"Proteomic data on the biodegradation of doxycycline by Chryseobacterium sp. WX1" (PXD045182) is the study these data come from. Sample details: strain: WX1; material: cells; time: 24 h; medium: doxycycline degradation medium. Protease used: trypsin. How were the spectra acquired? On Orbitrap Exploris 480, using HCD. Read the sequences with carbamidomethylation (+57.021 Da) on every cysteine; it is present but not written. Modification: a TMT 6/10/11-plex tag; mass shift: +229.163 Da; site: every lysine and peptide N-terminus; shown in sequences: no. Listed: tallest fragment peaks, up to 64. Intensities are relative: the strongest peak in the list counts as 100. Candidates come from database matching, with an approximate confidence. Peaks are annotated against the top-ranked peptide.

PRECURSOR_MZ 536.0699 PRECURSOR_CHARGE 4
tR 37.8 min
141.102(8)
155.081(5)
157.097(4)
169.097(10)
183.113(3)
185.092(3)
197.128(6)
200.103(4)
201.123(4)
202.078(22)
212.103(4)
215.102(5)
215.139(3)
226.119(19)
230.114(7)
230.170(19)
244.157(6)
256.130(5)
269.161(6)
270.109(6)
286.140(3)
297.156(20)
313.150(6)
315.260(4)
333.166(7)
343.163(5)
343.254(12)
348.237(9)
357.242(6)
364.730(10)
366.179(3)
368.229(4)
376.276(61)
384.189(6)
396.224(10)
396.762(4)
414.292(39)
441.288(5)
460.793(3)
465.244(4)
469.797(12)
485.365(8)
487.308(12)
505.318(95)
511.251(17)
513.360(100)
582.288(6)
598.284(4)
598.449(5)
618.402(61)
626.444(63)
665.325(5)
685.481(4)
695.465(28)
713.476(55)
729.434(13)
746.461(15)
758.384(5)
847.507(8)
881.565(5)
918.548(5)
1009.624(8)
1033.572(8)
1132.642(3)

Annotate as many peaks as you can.
int PA-CO at 141.102, int SP-CO at 157.097, int PA at 169.097, int IS-H2O at 183.113, int SP at 185.092, int AGA at 200.103, int IS at 201.123, int TQ-H2O at 212.103, int VD at 215.102, int PAG at 226.119, int TQ at 230.114, whole tag at 230.170, y2-H2O²⁺ at 244.157, int SPA at 256.130, int AVD at 286.140, int PAGA at 297.156, int SPAG at 313.150, a1 at 315.260, int GAVD at 343.163, b1 at 343.254, y4-H2O²⁺ at 364.730, y1 at 376.276, int PAGAV at 396.224, b2 at 414.292, a3 at 485.365, y2-H2O at 487.308, y2 at 505.318, int PAGAVD at 511.251, b3 at 513.360, a4 at 598.449, y3 at 618.402, b4 at 626.444, a5 at 685.481, b5-H2O at 695.465, b5 at 713.476, y4-NH3 at 729.434, y4 at 746.461, y5 at 847.507, b7 at 881.565, y6 at 918.548, b9 at 1009.624, y7 at 1033.572, y8 at 1132.642

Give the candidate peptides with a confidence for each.
1. IAVISPAGAVDATQLEK | 0.99

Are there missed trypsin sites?
The peptide contains none.

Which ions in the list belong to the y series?
y1, y2, y3, y4, y5, y6, y7 and y8.